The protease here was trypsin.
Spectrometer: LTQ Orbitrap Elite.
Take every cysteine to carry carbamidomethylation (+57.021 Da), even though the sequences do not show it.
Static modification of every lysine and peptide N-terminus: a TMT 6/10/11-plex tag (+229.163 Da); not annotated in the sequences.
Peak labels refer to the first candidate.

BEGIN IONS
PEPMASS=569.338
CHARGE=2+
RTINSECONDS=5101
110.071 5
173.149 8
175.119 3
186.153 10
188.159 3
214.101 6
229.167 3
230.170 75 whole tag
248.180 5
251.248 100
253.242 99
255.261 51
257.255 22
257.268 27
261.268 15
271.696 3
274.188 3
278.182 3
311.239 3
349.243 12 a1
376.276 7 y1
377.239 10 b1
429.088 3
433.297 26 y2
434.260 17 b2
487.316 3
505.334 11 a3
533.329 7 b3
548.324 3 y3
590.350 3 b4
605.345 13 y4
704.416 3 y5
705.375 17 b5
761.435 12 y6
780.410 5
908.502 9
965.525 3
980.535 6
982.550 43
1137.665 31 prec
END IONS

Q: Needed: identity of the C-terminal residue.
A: Lysine, i.e. K.

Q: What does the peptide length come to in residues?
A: Number of residues: 7.

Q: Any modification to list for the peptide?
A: No, there is none to report.

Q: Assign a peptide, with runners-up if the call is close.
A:
* FGVGDGK [0.99]

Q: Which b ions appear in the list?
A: b1, b2, b3, b4 and b5.

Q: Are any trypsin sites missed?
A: No.

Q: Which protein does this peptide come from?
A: Apolipoprotein Bb, tandem duplicate 2 (A0A3Q2C8H7), residues 1043 to 1049.